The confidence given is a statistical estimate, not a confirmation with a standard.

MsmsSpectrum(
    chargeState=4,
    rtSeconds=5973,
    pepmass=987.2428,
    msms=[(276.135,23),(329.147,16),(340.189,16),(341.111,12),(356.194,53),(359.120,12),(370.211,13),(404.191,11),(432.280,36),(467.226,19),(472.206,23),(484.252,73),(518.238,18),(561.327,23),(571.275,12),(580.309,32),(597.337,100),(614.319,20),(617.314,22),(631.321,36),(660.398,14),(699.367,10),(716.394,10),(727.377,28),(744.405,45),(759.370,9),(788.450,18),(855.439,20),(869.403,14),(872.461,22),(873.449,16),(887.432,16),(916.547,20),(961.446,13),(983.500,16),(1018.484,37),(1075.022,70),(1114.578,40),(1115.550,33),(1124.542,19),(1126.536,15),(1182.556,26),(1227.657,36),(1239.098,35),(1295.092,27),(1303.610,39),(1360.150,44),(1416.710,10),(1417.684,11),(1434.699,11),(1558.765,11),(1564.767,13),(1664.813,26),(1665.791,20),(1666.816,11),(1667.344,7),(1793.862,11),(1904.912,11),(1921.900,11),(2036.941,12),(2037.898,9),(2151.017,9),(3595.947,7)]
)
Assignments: 432.280: y4, 561.327: y5 +E, 660.398: y6 +V, 788.450: y7 +Q, 916.547: y8 +K, 1434.699: y12, 1664.813: y14 +TE, 1793.862: y15 +E, 1921.900: y16 +Q, 961.446: y16++, 1018.484: y17++ +N, 1075.022: y18++ +L, 1124.542: y19++ +V, 1239.098: y21++ +ND, 1303.610: y22++ +E, 869.403: y22+++, 1360.150: y23++ +L, 1416.710: y24++ +I, 356.194: b3 +NIQ, 484.252: b4 +Q, 597.337: b5 +I, 744.405: b6 +F, 872.461: b7 +Q, 1114.578: b9 +QN, 1227.657: b10 +I, 1417.684: y12-NH3, 1904.912: y16-NH3, 1115.550: y19-H2O++, 1295.092: y22-NH3++, 1666.816: y28-NH3++, 467.226: b4-NH3, 580.309: b5-NH3, 727.377: b6-NH3, 855.439: b7-NH3, 983.500: b8-NH3, 276.135: int(FQ), 329.147: int(NDV), 341.111: int(END-H2O), 359.120: int(END), 370.211: int(IQQ), 404.191: int(FQQ), 472.206: int(LEND), 518.238: int(FQQN)
Best match: NIQQIFQQNILENDVLNQETEEEMEKQVEAITK, 0.99
Mods: none | Elemental formula: C168H273N45O62S | Calculated monoisotopic mass: 3944.9313 Da | Precursor mass error: +2.7 ppm | Bonds covered: 21 of 32 | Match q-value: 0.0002 | From protein: Merozoite surface protein 9 (MSP9, Q8I5D2) | Residues whose order the peaks leave open: N1-Q3, Q8-N9, N13-D14, T20-E21, E22-E25, A30-K33

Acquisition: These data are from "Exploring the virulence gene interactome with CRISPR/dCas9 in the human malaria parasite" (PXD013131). Sample source (organism): Plasmodium falciparum 3D7. Formaldehyde cross-linked ring-stage parasites, nuclear chromatin sonicated, anti-HA immunoprecipitation of dCas9-3HA, on-bead trypsin/LysC digestion, C18 StageTip desalting; nanoLC-MS/MS data-dependent label-free on Q Exactive HF-X. Sample conditions: strain: 3D7. Proteins were cut into peptides with trypsin. Fragmentation by HCD; spectra measured on Q Exactive HF-X.